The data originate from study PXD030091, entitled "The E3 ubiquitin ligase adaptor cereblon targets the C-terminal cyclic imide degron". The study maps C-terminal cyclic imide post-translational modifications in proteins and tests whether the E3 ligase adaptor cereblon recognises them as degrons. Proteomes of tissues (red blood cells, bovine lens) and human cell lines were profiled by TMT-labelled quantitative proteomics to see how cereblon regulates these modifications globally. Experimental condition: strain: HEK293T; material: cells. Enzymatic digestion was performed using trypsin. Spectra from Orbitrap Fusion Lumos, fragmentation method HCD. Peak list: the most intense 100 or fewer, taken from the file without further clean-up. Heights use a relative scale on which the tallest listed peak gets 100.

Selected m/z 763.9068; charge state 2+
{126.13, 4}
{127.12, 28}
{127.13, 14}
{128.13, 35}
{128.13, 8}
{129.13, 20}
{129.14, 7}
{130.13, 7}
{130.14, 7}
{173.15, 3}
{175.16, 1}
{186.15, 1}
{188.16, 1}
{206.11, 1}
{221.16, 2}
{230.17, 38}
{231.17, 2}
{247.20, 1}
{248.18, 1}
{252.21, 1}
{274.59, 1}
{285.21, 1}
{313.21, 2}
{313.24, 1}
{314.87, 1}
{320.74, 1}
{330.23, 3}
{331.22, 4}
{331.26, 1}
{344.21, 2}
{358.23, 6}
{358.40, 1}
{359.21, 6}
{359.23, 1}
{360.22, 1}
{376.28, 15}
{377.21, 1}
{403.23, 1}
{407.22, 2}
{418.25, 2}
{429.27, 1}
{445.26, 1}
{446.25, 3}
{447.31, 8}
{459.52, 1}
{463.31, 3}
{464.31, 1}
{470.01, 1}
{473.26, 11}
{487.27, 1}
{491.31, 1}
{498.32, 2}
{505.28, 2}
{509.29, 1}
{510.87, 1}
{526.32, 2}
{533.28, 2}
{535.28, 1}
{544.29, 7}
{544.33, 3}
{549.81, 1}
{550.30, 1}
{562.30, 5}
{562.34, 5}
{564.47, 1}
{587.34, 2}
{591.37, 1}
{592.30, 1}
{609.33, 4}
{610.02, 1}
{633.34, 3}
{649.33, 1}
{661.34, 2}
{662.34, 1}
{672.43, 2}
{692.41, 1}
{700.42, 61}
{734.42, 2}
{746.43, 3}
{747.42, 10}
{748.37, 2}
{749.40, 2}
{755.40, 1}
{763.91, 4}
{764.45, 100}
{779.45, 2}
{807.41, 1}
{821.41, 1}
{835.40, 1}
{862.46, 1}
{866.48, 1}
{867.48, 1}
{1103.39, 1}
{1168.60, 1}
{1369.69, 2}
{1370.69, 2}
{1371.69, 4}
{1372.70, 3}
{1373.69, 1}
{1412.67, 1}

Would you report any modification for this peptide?
Yes, a TMT 6/10/11-plex tag on the N-terminus and a TMT 6/10/11-plex tag on K10.

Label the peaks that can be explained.
- tag reporter, 126.13
- tag reporter, 127.12
- tag reporter, 127.13
- tag reporter, 128.13
- tag reporter, 128.13
- tag reporter, 129.13
- tag reporter, 129.14
- tag reporter, 130.13
- tag reporter, 130.14
- whole tag, 230.17
- whole tag M+1, 231.17
- a1, 331.22
- b1, 359.21
- b1 M+1, 360.22
- y1, 376.28
- a2, 418.25
- b2, 446.25
- y2, 463.31
- y2 M+1, 464.31
- a3, 505.28
- b3, 533.28
- y3, 591.37
- a4, 633.34
- b4, 661.34
- b4 M+1, 662.34
- y4, 692.41
- b5, 748.37
- parent++, 763.91
- y5, 779.45
- a6, 807.41
- b6, 835.40
- y6, 866.48
- y6 M+1, 867.48
- y9, 1168.60

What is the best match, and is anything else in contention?
  [TMT6plex]-ESSQSSTQSK[TMT6plex], near certain

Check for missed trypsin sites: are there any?
None present.

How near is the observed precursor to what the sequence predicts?
Theoretical m/z 763.9068; mass error +0.1 ppm.